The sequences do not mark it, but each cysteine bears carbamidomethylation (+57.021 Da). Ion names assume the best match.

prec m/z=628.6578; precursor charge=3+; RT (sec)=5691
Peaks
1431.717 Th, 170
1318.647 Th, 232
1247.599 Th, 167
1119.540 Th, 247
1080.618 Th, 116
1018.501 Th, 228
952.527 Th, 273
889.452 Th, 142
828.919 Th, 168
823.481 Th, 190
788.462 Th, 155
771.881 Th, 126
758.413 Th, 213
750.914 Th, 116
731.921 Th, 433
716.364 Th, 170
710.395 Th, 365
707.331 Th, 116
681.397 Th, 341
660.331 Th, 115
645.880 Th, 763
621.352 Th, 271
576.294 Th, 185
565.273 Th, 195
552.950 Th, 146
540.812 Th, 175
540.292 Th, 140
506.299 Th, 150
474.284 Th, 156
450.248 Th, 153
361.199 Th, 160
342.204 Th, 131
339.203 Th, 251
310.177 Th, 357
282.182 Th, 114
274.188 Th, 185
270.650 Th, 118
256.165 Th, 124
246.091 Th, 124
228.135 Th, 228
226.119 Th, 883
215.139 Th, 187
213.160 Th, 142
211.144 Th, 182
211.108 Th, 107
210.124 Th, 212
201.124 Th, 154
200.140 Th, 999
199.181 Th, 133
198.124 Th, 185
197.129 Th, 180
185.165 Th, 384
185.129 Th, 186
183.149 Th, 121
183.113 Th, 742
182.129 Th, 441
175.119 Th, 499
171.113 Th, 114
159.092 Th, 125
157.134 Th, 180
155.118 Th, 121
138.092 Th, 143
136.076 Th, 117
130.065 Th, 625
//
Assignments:
| m/z | ion |
|---|---|
| 200.140 | a2 |
| 175.119 | y1 |
| 621.352 | y4 |
| 339.203 | PQL internal |
| 1119.540 | y8 |
| 1318.647 | y10 |
| 228.135 | b2 |
| 1018.501 | y7 |
| 758.413 | y5 |
| 210.124 | b2-H2O |
| 716.364 | y11++ |
| 1431.717 | y11 |
| 828.919 | y13++ |
| 1247.599 | y9 |
| 361.199 | y2 |
| 474.284 | y3 |
| 552.950 | y13+++ |
| 889.452 | y6 |
| 771.881 | y12-NH3++ |
| 159.092 | immonium W |
| 211.108 | b2-NH3 |
Peptide matches: {"QVPQLAQTEMHFLWR": "99%"}
PTMs: none | Calculated mass: 1882.9512 Da | Error: +0.2 ppm | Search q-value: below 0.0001 | Source protein: NADH dehydrogenase subunit L (Pden_2233, A1B481) | Location: 205-219 | Taxon: Paracoccus denitrificans | Neutral mass: 1882.952 Da | Stretches of unproven order: Q1-V2, P3-Q4

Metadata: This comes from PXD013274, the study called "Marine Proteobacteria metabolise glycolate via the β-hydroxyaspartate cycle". The specimen is from Paracoccus denitrificans PD1222. Sample conditions: strain: PD1222; material: cells; time: mid-exponential phase; extract: SDS lysate, tryptic peptides (SP3). The peptides come from proteins digested with trypsin. Data acquired on Q Exactive.